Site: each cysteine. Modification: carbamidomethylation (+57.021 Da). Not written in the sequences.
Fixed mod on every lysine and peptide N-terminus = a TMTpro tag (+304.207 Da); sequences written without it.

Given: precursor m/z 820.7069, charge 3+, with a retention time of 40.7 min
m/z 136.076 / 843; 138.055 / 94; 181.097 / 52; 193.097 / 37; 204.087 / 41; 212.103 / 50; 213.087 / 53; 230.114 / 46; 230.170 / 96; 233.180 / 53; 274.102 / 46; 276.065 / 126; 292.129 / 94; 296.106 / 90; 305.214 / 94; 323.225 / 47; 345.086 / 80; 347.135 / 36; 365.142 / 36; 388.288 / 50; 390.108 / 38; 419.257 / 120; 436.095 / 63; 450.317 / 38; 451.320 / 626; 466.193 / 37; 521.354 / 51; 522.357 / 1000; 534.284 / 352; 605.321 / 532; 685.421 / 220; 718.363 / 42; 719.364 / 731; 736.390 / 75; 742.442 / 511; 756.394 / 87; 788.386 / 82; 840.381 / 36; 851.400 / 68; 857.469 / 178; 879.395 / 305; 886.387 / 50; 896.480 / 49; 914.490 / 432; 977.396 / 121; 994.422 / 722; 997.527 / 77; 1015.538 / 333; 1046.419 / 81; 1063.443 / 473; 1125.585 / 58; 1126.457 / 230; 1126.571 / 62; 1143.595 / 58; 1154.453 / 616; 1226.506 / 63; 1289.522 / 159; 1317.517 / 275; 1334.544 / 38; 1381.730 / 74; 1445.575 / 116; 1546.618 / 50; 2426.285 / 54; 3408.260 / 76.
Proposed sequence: NDANCDCYQTGDGYAK - 0.99
Mods: only the fixed ones | Theoretical neutral mass: 2459.0979 Da | Error: +0.4 ppm | Protein match: Teneurin transmembrane protein 3 (Tenm3, A0ABK0M886) | Residues: 1473-1488 | Protein's organism: Rattus norvegicus | Precursor neutral mass: 2459.099 Da | Order not shown by the fragments: none
Marked peaks:
Y immonium	136.076
internal QT-H2O	212.103
internal QT	230.114
internal TGD	274.102
internal CD	276.065
internal YQ	292.129
intact tag	305.214
internal NCD	390.108
b1	419.257
internal CDC	436.095
y1	451.320
y2	522.357
b2	534.284
b3	605.321
y3	685.421
b4	719.364
y4	742.442
a5	851.400
y5	857.469
b5	879.395
y6-H2O	896.480
y6	914.490
b6-NH3	977.396
b6	994.422
y7-H2O	997.527
y7	1015.538
y8-H2O	1125.585
a7	1126.457
y8-NH3	1126.571
y8	1143.595
b7	1154.453
a8	1289.522
b8	1317.517
b9	1445.575
b10	1546.618

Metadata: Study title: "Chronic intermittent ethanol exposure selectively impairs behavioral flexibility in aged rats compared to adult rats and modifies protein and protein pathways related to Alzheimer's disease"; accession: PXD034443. The sample analysed here came from Rattus norvegicus. Recorded for this sample: material: hippocampus; time: young adult (8 weeks old at start); tmt mix: ethanol gavage and water gavage rats; fraction: 13. The peptides come from proteins digested with trypsin. Instrument | Q Exactive HF.